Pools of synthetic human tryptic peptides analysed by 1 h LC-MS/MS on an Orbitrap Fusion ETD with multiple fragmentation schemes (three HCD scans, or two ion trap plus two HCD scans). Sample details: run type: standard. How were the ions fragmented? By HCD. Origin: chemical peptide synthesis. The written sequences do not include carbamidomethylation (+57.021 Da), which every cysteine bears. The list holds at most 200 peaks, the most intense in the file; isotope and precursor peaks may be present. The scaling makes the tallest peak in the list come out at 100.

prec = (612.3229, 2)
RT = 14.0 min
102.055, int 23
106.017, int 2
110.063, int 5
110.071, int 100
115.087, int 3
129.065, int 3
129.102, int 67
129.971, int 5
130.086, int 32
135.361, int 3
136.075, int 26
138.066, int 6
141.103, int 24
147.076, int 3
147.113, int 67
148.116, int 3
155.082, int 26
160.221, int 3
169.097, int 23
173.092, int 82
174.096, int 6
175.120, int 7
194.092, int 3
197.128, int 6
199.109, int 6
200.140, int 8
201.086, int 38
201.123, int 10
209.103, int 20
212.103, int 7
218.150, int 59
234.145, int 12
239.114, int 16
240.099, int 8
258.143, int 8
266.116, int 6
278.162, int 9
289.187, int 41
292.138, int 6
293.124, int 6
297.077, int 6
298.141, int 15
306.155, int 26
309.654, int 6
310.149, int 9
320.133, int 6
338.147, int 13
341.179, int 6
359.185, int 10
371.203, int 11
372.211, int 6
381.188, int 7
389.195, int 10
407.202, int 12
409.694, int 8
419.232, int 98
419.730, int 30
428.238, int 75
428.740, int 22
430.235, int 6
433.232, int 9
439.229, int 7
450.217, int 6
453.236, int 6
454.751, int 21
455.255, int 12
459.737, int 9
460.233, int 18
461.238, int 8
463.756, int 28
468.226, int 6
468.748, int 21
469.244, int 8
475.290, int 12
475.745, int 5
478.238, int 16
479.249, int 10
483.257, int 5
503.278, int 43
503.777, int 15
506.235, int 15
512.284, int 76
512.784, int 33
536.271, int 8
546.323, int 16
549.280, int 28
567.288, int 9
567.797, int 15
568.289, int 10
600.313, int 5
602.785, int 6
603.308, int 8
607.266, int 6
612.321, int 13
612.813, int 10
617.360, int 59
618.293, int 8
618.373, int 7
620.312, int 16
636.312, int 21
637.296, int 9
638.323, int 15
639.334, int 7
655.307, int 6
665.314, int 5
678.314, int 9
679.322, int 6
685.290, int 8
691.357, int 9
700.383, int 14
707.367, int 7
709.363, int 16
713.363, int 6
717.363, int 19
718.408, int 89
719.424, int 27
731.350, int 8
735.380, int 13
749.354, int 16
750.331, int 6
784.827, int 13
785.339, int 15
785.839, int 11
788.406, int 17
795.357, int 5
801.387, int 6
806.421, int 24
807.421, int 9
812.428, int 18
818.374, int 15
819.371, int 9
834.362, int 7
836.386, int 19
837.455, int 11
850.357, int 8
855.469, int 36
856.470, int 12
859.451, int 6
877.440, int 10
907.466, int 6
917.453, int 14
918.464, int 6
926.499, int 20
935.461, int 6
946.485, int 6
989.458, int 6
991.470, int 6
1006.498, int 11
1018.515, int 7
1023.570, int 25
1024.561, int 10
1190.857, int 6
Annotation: {"110.071": "Imm-H", "419.232": "y9-H2O++", "718.408": "y8", "173.092": "a2", "512.284": "y11++", "428.238": "y9++", "129.102": "y1-H2O", "147.113": "y1", "617.360": "y7", "218.150": "y2", "503.278": "y11-H2O++", "289.187": "y3", "201.086": "b2", "855.469": "y9", "512.784": "y11++ M+1", "130.086": "y1-NH3", "419.730": "y9-H2O++ M+1", "549.280": "internal PAHTAA", "463.756": "y10++", "306.155": "internal PAH", "1023.570": "y11", "141.103": "internal PA-CO", "102.055": "Imm-E", "169.097": "internal PA", "428.740": "y9++ M+1", "454.751": "y10-H2O++", "209.103": "internal AH", "926.499": "y10", "836.386": "b9", "546.323": "y6", "749.354": "b8", "239.114": "internal HT", "478.238": "a5", "298.141": "b3", "503.777": "y11-H2O++ M+1", "506.235": "b5", "818.374": "b9-H2O", "567.797": "y12-H2O++", "917.453": "b10-H2O", "612.321": "precursor++", "455.255": "y10-H2O++ M+1", "856.470": "y9 M+1", "475.290": "y5", "407.202": "internal PAHT", "837.455": "y9-H2O", "1006.498": "b11", "201.123": "y2-NH3", "568.289": "y12-NH3++", "678.314": "b7", "310.149": "internal AHT", "819.371": "b9-H2O M+1", "258.143": "internal ASV", "603.308": "precursor-H2O++", "731.350": "b8-H2O", "409.694": "b9-H2O++", "200.140": "y2-H2O", "381.188": "internal AHTA", "292.138": "internal AHT-H2O", "468.226": "b10++", "935.461": "b10", "679.322": "b7 M+1", "174.096": "a2 M+1", "918.464": "b10-H2O M+1", "907.466": "a10", "148.116": "y1 M+1"}
Candidate: AEPAHTAASVAAK
ID confidence: 99%
Modifications: none
Chemical formula: C52H86N16O18
Precursor error: +0.5 ppm
Bonds covered: 11 of 12
Residues the ladder does not order: A1-E2